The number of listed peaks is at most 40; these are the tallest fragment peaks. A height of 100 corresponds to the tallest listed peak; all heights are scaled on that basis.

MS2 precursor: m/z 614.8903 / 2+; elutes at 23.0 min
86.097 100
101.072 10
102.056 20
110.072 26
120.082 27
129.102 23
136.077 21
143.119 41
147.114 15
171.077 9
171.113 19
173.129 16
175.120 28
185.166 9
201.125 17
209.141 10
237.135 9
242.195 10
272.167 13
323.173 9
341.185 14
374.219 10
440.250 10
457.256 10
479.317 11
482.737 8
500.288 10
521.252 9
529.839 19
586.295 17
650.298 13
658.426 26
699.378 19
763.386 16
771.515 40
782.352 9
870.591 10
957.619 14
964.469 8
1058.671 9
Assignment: GLTSVINQK[+28.0313]LK
Confidence: 85%
Lower-ranked matches: none in contention
Elemental formula: C55H101N15O16; Precursor mass error: +8.9 ppm; Cleavages seen: 6 of 10; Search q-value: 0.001; Source protein: L-lactate dehydrogenase B chain (LDHB, P07195); Order not shown by the fragments: G1-L2, N7-L10
Fragment ions:
86.097 → imm. L/I
143.119 → a2
771.515 → y6
658.426 → y5
129.102 → y1-18
171.113 → b2
529.839 → y9^2
147.114 → y1
957.619 → y8
341.185 → b4-18
272.167 → b3
479.317 → y8^2
440.250 → b5-18
101.072 → imm. Q
870.591 → y7
1058.671 → y9

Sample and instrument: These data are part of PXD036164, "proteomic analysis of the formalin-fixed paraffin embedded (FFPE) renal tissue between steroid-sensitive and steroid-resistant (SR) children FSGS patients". Origin (species): Homo sapiens. Experimental condition: material: kidney biopsy, formalin-fixed paraffin-embedded; clinical group: focal segmental glomerulosclerosis (children). Protease for the digest: trypsin. Recorded with HCD fragmentation (instrument: Q Exactive HF).